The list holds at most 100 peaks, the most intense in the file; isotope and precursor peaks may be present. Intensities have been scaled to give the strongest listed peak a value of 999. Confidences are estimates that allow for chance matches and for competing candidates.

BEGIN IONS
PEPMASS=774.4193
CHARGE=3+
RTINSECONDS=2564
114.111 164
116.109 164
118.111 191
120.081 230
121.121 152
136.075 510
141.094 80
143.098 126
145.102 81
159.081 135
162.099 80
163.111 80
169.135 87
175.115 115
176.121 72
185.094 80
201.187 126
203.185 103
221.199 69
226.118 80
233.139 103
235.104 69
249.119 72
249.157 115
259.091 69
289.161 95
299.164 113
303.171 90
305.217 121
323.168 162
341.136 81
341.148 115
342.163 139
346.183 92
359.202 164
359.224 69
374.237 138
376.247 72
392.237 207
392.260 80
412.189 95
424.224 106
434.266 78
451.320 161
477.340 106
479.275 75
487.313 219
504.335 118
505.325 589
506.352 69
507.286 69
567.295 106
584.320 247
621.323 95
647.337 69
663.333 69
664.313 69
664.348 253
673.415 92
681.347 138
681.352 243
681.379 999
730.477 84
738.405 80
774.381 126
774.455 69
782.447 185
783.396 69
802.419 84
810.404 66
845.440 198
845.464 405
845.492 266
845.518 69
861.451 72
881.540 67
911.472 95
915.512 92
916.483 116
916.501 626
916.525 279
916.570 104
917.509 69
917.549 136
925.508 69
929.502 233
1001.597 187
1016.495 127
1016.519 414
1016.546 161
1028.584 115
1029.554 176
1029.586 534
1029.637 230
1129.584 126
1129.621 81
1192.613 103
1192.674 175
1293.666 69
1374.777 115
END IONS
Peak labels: 114.111 is tag reporter, 116.109 is tag reporter, 118.111 is tag reporter, 121.121 is tag reporter, 136.075 is immonium Y, 226.118 is internal PQ, 323.168 is internal PPQ, 359.202 is y3, 392.237 is b1, 477.340 is a2, 487.313 is b2-H2O, 505.325 is b2, 567.295 is y5-NH3, 584.320 is y5, 664.348 is y6-NH3, 673.415 is b4, 681.379 is y6, 845.464 is b6, 911.472 is y8-H2O, 916.501 is b7, 917.509 is b7+i, 929.502 is y8, 1016.519 is y9, 1029.586 is b8, 1129.584 is y10, 1192.674 is b9, 1374.777 is b11-H2O
Top hit: [+304.2054]-SLPAGDALYLSFTPPQPSR - 99%
Chemical formula: C99[13C]7H165N26[15N]O31 | Calculated mass: 2320.2370 Da | Mass error: -0.4 ppm | Explained intensity: 47% | Cleavages seen: 12 of 18 | Protein's organism: Felis catus | Order not fixed by the main ion series: P3-A4, G5-D6, F12-T13, P15-Q16, P17-R19

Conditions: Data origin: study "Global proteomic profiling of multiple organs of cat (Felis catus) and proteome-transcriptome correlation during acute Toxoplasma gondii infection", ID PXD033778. The sample analysed here came from Felis catus. Cleavage enzyme: trypsin. Note that the instrument was TripleTOF 5600.